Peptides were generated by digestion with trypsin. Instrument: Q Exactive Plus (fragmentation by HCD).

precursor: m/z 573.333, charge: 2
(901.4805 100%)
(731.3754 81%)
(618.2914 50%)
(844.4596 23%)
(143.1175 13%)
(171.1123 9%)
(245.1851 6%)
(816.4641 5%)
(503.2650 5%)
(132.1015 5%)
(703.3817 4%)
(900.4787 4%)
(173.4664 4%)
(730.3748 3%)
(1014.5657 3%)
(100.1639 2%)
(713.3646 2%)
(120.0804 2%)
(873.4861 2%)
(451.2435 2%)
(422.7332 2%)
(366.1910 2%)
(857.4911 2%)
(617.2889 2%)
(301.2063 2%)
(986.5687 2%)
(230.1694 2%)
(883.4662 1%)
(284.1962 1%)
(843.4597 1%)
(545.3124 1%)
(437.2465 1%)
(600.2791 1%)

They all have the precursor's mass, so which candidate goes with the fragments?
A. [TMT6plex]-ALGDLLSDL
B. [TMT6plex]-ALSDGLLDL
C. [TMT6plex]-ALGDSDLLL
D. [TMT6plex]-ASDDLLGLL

D. For the b and y ions, the match counts are 3 for A, 3 for B, 5 for C and 9 for D.

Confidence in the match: near certain
Matched peaks:
901.4805 → b_7
731.3754 → b_5
618.2914 → b_4
844.4596 → b_6
143.1175 → internal-LG-CO
171.1123 → internal-LG
245.1851 → y_2
816.4641 → a_6
503.2650 → b_3
132.1015 → y_1
703.3817 → a_5
1014.5657 → b_8
713.3646 → b_5-H2O
873.4861 → a_7
301.2063 → b_1
986.5687 → a_8
230.1694 → intact tag
883.4662 → b_7-H2O
284.1962 → y_3-H2O
600.2791 → b_4-H2O